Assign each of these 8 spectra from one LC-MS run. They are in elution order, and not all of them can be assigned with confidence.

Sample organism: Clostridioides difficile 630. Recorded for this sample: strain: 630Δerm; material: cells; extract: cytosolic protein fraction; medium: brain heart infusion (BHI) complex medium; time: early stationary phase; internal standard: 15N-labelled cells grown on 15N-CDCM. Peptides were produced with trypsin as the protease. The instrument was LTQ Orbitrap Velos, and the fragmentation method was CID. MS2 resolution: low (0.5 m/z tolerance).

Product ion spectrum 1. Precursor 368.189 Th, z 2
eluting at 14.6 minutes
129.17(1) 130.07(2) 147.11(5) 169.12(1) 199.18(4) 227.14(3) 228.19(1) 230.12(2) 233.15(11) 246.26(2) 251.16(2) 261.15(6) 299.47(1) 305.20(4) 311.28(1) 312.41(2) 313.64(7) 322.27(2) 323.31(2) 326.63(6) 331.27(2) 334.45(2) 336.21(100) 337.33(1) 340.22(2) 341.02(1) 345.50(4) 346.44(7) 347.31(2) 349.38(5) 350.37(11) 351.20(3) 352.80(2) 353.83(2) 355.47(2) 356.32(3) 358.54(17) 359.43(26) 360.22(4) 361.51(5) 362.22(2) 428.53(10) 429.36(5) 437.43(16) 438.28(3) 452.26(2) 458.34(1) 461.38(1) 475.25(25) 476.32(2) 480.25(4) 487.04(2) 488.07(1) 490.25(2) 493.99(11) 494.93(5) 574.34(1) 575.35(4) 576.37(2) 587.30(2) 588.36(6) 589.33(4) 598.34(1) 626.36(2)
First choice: unknown

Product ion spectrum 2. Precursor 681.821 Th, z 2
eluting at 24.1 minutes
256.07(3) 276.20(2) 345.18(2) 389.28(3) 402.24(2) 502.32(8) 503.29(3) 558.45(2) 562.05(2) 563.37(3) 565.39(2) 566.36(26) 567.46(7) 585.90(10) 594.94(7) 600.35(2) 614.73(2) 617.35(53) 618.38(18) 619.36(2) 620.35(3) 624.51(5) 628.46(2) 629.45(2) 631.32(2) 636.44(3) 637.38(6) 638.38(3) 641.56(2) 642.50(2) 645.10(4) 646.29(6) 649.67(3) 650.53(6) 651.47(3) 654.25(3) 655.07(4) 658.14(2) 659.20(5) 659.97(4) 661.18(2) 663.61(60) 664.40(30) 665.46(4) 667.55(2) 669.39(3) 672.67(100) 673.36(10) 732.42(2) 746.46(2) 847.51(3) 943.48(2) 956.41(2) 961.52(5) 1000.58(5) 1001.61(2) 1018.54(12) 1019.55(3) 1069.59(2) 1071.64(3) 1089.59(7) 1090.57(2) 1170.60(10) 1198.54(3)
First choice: unassigned

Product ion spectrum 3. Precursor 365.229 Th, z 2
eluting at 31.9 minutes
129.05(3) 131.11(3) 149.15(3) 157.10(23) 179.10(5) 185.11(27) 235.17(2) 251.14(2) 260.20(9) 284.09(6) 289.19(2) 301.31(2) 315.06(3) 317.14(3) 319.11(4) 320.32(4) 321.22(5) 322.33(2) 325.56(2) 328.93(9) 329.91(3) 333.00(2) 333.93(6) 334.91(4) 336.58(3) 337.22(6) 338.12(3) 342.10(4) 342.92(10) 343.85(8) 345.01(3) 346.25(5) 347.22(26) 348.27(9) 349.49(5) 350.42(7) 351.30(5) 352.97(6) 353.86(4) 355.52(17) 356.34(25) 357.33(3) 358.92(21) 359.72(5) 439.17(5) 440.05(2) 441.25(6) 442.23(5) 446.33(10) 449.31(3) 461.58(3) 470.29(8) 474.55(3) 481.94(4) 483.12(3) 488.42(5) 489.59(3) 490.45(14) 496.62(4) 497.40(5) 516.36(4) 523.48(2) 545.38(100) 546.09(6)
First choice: AIVADLK - 60%; or another sequence or form - 40%
What each peak is:
545.38,y5+
185.11,b2+
356.34,prec-H2O++
157.10,a2+
446.33,y4+
260.20,y2+
470.29,b5+
337.22,b4-H2O+

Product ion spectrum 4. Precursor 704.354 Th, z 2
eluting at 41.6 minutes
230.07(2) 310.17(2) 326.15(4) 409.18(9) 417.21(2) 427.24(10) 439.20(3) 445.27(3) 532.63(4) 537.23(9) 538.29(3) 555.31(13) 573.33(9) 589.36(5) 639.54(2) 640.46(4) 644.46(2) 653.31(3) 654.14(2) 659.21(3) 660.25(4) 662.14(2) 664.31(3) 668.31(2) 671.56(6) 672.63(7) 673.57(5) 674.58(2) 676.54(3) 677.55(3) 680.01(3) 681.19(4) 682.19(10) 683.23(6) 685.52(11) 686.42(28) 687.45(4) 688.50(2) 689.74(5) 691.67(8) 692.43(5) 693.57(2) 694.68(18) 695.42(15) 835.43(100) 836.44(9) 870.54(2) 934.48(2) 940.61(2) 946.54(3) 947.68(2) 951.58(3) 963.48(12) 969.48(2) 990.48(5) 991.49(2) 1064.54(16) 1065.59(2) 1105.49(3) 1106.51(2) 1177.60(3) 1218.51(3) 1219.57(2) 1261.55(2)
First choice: unknown

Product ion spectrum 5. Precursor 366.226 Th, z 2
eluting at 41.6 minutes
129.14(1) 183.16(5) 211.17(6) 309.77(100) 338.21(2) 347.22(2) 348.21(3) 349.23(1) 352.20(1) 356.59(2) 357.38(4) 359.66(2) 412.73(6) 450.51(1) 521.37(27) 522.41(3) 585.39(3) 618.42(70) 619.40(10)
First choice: IPGGFLK - 70%; or another sequence or form - 30%
What each peak is:
309.77,y6++
618.42,y6+
521.37,y5+
619.40,y6+ 13C
211.17,b2+
183.16,a2+
357.38,prec-H2O++
585.39,b6+
522.41,y5+ 13C

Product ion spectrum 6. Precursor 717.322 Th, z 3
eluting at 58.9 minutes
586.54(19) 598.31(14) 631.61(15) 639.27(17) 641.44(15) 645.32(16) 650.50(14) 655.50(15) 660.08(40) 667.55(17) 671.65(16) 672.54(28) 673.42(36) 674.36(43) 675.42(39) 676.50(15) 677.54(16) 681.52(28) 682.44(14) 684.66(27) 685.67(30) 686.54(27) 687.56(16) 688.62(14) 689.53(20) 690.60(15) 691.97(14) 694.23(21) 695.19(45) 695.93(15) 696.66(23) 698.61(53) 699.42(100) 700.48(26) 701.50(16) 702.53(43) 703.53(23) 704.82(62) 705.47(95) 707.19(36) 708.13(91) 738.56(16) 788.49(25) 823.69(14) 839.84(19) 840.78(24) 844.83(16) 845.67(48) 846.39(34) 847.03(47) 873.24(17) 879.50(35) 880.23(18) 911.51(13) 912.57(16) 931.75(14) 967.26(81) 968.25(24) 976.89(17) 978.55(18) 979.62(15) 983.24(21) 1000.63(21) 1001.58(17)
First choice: no peptide assigned

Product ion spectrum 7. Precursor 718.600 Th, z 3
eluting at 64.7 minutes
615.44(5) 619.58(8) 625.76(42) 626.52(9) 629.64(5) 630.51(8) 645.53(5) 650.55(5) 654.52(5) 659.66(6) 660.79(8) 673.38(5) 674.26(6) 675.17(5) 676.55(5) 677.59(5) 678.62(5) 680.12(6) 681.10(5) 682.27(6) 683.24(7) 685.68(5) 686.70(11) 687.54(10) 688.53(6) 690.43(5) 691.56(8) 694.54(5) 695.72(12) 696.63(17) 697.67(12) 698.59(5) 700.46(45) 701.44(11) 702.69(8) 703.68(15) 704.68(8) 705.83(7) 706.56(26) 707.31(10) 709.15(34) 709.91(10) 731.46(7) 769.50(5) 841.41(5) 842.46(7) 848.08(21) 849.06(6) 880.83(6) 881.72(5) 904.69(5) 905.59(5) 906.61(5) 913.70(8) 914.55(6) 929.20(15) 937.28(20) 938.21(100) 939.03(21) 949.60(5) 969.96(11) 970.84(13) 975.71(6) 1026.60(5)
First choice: no peptide assigned

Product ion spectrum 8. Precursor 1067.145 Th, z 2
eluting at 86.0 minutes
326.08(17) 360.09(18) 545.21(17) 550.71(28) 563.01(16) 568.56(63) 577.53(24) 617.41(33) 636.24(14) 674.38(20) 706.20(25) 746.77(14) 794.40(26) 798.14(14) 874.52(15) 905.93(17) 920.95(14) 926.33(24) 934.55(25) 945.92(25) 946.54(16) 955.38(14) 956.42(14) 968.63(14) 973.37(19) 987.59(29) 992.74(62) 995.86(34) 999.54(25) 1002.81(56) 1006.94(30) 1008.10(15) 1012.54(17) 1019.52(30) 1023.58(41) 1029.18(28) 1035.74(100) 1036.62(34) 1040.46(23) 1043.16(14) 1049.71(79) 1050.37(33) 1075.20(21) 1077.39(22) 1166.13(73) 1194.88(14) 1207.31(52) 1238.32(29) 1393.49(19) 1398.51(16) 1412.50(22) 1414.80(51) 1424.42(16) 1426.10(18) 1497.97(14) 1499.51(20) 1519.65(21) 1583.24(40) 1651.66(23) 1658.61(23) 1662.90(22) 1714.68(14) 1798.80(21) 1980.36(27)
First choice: unknown